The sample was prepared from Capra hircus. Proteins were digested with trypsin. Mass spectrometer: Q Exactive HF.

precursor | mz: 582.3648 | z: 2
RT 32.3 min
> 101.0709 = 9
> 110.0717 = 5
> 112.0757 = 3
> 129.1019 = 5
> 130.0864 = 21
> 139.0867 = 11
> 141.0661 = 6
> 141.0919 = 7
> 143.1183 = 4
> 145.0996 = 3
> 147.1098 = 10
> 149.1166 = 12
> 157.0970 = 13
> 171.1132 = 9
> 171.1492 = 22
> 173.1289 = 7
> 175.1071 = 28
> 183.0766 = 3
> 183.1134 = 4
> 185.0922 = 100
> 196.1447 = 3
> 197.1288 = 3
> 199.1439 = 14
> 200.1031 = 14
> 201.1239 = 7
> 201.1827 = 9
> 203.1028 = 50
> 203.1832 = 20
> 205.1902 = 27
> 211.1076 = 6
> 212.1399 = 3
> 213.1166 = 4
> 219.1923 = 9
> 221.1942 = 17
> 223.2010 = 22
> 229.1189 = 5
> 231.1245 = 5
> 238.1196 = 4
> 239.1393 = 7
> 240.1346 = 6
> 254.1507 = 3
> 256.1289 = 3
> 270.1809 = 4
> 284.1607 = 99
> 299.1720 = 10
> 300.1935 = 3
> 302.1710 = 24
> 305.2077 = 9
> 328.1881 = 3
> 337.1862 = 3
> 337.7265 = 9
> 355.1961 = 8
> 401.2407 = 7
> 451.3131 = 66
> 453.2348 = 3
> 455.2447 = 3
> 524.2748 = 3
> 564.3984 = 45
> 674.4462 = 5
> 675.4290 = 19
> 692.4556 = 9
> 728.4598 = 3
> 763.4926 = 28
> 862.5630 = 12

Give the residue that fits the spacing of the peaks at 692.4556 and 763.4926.
The separation is 71.0370, consistent with alanine (A) at residue mass 71.0371.

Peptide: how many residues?
Peptide length = 8 residues.

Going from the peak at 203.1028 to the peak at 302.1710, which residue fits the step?
The step is 99.0682; valine (V) has residue mass 99.0684 and matches it.

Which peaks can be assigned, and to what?
451.3131 [y1], 564.3984 [y2], 692.4556 [y3], 763.4926 [y4], 862.5630 [y5], 203.1028 [b2], 302.1710 [b3], 401.2407 [b4], 674.4462 [y3-H2O], 675.4290 [y3-NH3], 185.0922 [b2-H2O], 284.1607 [b3-H2O], 175.1071 [a2], 143.1183 [VA-CO internal], 171.1132 [VA internal], 171.1492 [VV-CO internal], 173.1289 [TV-CO internal], 183.1134 [TV-H2O internal], 199.1439 [VV internal], 200.1031 [AQ internal], 201.1239 [TV internal], 270.1809 [VVA internal], 299.1720 [VAQ internal], 101.0709 [Q immonium]

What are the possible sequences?
TTVVAQLK(itraq8) [0.99]

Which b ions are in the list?
b2, b3 and b4.